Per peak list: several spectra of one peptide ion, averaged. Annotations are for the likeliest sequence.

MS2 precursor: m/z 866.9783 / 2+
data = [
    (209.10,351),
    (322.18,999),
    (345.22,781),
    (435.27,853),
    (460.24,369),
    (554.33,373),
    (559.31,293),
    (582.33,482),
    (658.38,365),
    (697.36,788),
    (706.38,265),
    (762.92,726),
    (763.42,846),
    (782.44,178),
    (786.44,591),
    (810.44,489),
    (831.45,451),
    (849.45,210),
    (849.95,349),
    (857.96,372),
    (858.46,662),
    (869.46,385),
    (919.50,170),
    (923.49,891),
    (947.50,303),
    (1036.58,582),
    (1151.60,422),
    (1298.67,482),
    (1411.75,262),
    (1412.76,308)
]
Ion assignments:
y3+ +GLR	345.22
y4+ +D	460.24
y5+ +V	559.31
y6+ +V	658.38
y7+ +Q	786.44
y8+ +H	923.49
y9+ +L	1036.58
y10+ +D	1151.60
y11+ +F	1298.67
y12+ +L	1411.75
y12++	706.38
y13++ +L	762.92
y14++ +H	831.45
b2+ +AH	209.10
b3+ +L	322.18
b4+ +L	435.27
b5+ +F	582.33
b6+ +D	697.36
b7+ +L	810.44
b8+ +H	947.50
a5+	554.33
a7+	782.44
a8+	919.50
precursor-H2O++	857.96
precursor-NH3++	858.46
y13++ 13C	763.42
y12+ 13C	1412.76
Proposed peptides:
1) AHLLFDLHQVVDGLR: 99%
Molecular formula: C79H125N23O21
Theoretical neutral mass: 1731.9420 Da
Share of listed intensity explained: 94%

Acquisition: Source organism: Zea mays. Fragmented by CID.